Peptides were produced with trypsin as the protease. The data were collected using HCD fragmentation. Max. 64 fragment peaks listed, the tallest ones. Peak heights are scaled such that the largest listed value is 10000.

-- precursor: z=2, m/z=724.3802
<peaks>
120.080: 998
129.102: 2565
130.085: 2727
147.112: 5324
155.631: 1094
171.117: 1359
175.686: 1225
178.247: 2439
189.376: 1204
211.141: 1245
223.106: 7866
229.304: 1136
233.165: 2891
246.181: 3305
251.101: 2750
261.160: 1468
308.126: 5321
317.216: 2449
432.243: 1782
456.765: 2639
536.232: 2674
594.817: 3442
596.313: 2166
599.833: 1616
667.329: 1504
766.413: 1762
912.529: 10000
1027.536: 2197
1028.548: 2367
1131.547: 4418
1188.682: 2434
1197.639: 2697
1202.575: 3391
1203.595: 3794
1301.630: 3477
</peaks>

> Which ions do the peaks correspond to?
147.112 [y1]; 246.181 [y2]; 317.216 [y3]; 432.243 [y4]; 912.529 [y8]; 456.765 [y8++]; 1027.536 [y9]; 1197.639 [y11]; 251.101 [b2]; 308.126 [b3]; 536.232 [b5]; 1131.547 [b10]; 1202.575 [b11]; 1301.630 [b12]; 129.102 [y1-H2O]; 130.085 [y1-NH3]; 223.106 [a2]; 596.313 [internal-PNRID]; 1028.548 [y9 isotope]

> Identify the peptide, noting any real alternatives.
SYGLDPNRIDAVK
Probability correct: 0.99
Alternative assignments: nothing close

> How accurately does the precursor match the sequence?
The m/z calculates to 724.3806, so the error is -0.6 ppm.